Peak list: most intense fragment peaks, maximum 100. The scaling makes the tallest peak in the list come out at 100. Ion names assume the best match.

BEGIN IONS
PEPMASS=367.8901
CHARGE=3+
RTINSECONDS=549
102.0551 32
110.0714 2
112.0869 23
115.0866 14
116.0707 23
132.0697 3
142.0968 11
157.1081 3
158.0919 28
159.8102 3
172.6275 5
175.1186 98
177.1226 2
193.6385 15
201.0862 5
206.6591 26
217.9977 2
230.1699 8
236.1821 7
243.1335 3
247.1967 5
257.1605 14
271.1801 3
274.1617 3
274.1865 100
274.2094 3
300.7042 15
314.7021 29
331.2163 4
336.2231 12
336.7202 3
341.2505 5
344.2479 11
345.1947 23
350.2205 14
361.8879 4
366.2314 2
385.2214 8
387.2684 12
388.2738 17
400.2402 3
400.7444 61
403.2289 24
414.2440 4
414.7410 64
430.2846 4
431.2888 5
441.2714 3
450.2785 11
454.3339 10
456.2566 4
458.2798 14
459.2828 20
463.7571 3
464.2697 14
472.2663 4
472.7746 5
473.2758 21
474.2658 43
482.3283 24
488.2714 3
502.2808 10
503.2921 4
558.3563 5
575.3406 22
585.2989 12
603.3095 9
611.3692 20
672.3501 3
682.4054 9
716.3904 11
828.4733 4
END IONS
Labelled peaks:
- y1, 175.1186
- y2, 274.1865
- y3, 403.2289
- y4, 474.2658
- y5, 603.3095
- y6, 716.3904
- b1^2, 193.6385
- b3^2, 314.7021
- b4^2, 350.2205
- b5, 828.4733
- b5^2, 414.7410
- y1-H2O, 157.1081
- y1-NH3, 158.0919
- y2-NH3, 257.1605
- y3-H2O, 385.2214
- y4-H2O, 456.2566
- y5-H2O, 585.2989
- b2-NH3, 482.3283
- b3-NH3, 611.3692
- b4-NH3, 682.4054
- precursor-H2O^3, 361.8879
- internal EA, 201.0862
- internal LE, 243.1335
- imm(E), 102.0551
- imm(R-NH3), 112.0869
- intact tag, 230.1699
Candidates, best first:
- (tmt)-RLEAEVR (almost certain, 99%)
Mods: a TMT 6/10/11-plex tag on the N-terminus; Theoretical neutral mass: 1100.6505 Da; Cleavages seen: 6 of 6; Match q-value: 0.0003

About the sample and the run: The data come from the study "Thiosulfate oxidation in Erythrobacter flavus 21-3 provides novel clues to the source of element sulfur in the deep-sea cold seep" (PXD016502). The material is from Qipengyuania flava. Proteolysis was carried out with trypsin. The fragmentation method was HCD, and the measurements were made on Q Exactive Plus.